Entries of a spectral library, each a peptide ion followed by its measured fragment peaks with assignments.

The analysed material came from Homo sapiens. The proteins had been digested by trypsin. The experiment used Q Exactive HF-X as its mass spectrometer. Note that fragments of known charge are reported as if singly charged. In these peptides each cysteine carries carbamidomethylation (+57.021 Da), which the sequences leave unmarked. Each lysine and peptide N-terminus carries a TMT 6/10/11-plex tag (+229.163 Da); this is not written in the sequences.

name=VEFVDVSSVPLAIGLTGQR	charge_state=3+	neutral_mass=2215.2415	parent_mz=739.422
m/z        Relative   Ion
--------------------------------
101.071    0.03       imm. Q
102.055    0.09       imm. E
110.071    0.09
120.081    0.09       imm. F
136.076    0.06
175.119    0.10       y1+
183.149    0.21       internal-PL-CO
187.108    0.05       internal-VS
187.144    0.06       internal-LT-CO
188.070    0.04
199.071    0.04
211.144    0.18       internal-PL
215.103    0.06       internal-VD
215.139    0.09       internal-LT
220.097    0.04
230.170    0.26       tag ion
233.150    0.08
248.092    0.13
282.181    0.21       internal-PLA
284.124    0.05
329.239    0.07       b1+
347.160    0.12
360.199    0.05       y3+
376.276    0.09
400.276    0.05
457.298    0.03
458.281    0.12       b2+
461.247    0.06       y4+
558.345    0.07
574.331    0.05       y5+
605.350    0.26       b3+
610.413    0.09
631.352    0.25       y6+
673.372    0.09
674.375    0.14
704.418    0.25       b4+
711.461    0.10
733.431    0.04
744.436    0.18       y7+
802.414    0.08
803.417    0.09
804.467    0.04
815.473    0.23       y8+
819.445    1.00       b5+
918.513    0.13       b6+
928.558    0.09       y9+
931.453    0.03
932.459    0.12
987.535    0.09       b7-H2O+
991.498    0.04
1001.481   0.37
1005.543   0.08       b7+
1008.589   0.05       y10-NH3+
1019.491   0.34
1019.558   0.06
1025.610   0.91       y10+
1056.557   0.11
1074.567   0.29       b8-H2O+
1092.577   0.06       b8+
1104.579   0.05
1114.565   0.04
1114.721   0.04
1132.569   0.07
1173.635   0.05       b9-H2O+
END
P(correct): 99%

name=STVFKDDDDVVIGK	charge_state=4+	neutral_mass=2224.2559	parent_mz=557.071
m/z        Relative   Ion
--------------------------------
101.071    0.02
102.055    0.02
110.071    0.09
120.081    0.07       imm. F
132.077    0.02
136.076    0.01
173.150    0.01
175.119    0.02
175.156    0.01
185.092    0.01
185.165    0.03
187.144    0.01
190.053    0.01
195.088    0.02
213.087    0.04
226.082    0.01
230.170    0.20       tag ion
296.124    0.03
304.161    0.02
308.172    0.01
313.243    0.01
314.135    0.03
317.202    0.01       b1+
330.270    0.02
343.254    0.02
376.275    0.08       y1+
386.259    0.02
418.250    0.04       b2+
433.297    0.44       y2+
457.297    0.02
459.312    0.01
474.324    0.02
505.336    0.02       internal-FK
517.318    0.04       b3+
535.945    0.01
546.381    0.25       y3+
645.449    0.04       y4+
691.395    0.01
862.504    0.01
965.441    0.03
971.570    0.02
999.564    0.01
1000.568   0.03
1021.644   0.06       b5+
1025.582   0.01
1082.608   0.02
1109.618   0.02
1136.671   0.06       b6+
1203.659   0.02
1212.651   0.02
1251.698   0.07       b7+
1252.590   0.01
1295.684   0.03
1313.695   0.01
1322.687   0.02
1325.629   0.07
1366.725   0.08       b8+
1409.768   0.05
1463.742   0.03       b9-H2O+
1481.752   1.00       b9+
1552.826   0.05       a10+
1580.821   0.13       b10+
1651.896   0.01       a11+
1679.891   0.02       b11+
END
P(correct): 99%

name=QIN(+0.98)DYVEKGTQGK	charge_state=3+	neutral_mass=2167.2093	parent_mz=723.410
m/z        Relative   Ion
--------------------------------
110.071    0.01
136.076    0.02       imm. Y
156.123    0.01
173.149    0.02
175.119    0.02
175.156    0.02
186.153    0.01
188.160    0.01
230.170    0.26       tag ion
330.233    0.05       a1+
358.228    0.19       b1+
376.275    0.04       y1+
433.297    0.05       y2+
443.317    0.03       a2+
471.315    0.10       b2+
489.323    0.02
561.356    0.03       y3+
586.340    0.16       b3+
662.402    0.02       y4+
701.367    0.09       b4+
719.424    0.07       y5+
864.426    0.02       b5+
921.562    0.01
963.499    0.01       b6+
1076.682   0.09       y6+
1092.541   0.02       b7+
1205.725   0.05       y7+
1304.794   0.02       y8+
1312.735   0.04
1421.803   0.01       a8+
1427.762   0.06
1449.793   0.03       b8+
1467.857   0.14       y9+
1541.782   0.03
1543.802   0.01
1564.862   0.02       y10-H2O+
1582.884   0.19       y10+
1607.862   0.01       b10+
1680.896   0.02       y11-NH3+
1697.910   0.14       y11+
1735.927   0.02       b11+
1810.992   0.08       y12+
1853.961   0.02
1856.971   0.02
1859.974   0.02
1939.052   0.04
1994.072   0.10
2013.096   0.50
2040.121   0.03
2124.199   0.02
2151.198   0.08
2168.217   1.00       precursor+
END
P(correct): 99%